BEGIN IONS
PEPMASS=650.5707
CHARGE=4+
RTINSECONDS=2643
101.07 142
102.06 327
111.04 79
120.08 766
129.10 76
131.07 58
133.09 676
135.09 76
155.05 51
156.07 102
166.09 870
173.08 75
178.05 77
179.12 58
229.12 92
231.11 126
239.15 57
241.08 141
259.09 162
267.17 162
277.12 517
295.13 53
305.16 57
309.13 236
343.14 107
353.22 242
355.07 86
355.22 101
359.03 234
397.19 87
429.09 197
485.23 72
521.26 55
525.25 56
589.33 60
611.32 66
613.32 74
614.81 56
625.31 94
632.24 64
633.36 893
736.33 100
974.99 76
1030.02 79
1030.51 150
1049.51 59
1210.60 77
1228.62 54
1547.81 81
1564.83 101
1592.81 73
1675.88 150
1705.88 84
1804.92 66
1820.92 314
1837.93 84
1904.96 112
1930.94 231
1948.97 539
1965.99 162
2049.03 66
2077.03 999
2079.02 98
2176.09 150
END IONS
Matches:
#1 GNTEGLQKSLAELGGHLDQQVEEF, probability 90%
Modified residues: none
Molecular formula: C111H175N31O41
Calculated monoisotopic mass: 2598.2562 Da
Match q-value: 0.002
Precursor neutral mass: 2598.254 Da
Order taken from the database: G1-E12, L13-H16
Fragment annotation:
mz,ion
2077.03,b(20)
166.09,y(1)
120.08,immonium F
1948.97,b(19)
277.12,y(2)-H2O
102.06,immonium E
1820.92,b(18)
259.09,int(EE)
1030.51,b(20)-NH3²⁺
2176.09,b(21)
101.07,immonium Q
241.08,int(EE-H2O)
229.12,int(LD)
1705.88,b(17)
1030.02,b(20)-H2O²⁺
1210.60,b(12)-H2O
974.99,b(19)²⁺
1592.81,b(16)
485.23,int(LDQQ)
2049.03,a(20)
614.81,b(12)²⁺
1228.62,b(12)
295.13,y(2)
155.05,b(2)-NH3

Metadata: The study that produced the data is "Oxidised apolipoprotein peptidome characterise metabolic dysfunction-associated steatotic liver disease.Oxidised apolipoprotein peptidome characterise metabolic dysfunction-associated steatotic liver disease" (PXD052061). Biological source: Homo sapiens. Sample details: material: serum. Note that the peptides were measured with no protease digestion. Instrument used: Q Exactive.